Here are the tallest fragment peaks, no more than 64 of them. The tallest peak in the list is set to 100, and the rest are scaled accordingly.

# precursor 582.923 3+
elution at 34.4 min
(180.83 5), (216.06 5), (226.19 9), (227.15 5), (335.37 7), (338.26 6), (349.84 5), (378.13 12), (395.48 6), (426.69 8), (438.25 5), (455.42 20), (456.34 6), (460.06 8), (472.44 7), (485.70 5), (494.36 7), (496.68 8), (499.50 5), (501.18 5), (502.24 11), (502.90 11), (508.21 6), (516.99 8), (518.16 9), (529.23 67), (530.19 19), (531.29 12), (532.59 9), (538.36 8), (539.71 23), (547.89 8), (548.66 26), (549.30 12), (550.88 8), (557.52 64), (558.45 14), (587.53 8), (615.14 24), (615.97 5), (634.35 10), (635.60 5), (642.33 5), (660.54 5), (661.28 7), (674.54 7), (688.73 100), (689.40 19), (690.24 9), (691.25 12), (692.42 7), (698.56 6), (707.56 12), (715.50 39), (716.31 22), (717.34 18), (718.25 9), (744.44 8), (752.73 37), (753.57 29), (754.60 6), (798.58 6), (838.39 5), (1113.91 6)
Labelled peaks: {"y2 +C(+57.02)R": 335.37, "y3 +H": 472.44, "y4 +G": 529.23, "y5 +W": 715.50, "y6^2 +H(+57.02)": 455.42, "y8^2 +FG": 557.52, "y9^2 +D": 615.14, "y10^2 +F": 688.73, "y11^2 +K": 752.73, "b5": 634.35, "b7 +FG": 838.39, "b8^2 +H(+57.02)": 516.99, "b2-H2O": 226.19, "a2": 216.06, "b4-NH3 or y11^3": 502.24, "y4 M+1": 530.19, "y5 M+1": 716.31}
Potential peptides:
1. NEKFDFGH(+57.02)WGHC(+57.02)R - uncertain
2. NEKFD(+57.02)FGHWGHC(+57.02)R - outside chance

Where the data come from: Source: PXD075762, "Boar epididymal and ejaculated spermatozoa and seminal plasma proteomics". The sample comes from Sus scrofa domesticus. Experimental condition: strain: Pietrain; material: ejaculated spermatozoa; health: mature fertile; fraction: gel band 19; extract: SDS extraction, SDS-PAGE in-gel tryptic digest. The enzyme used for digestion was trypsin. Instrument used: LTQ Orbitrap Velos. Fragmentation used: CID. Fragment masses are of low resolution, good to about 0.5 m/z.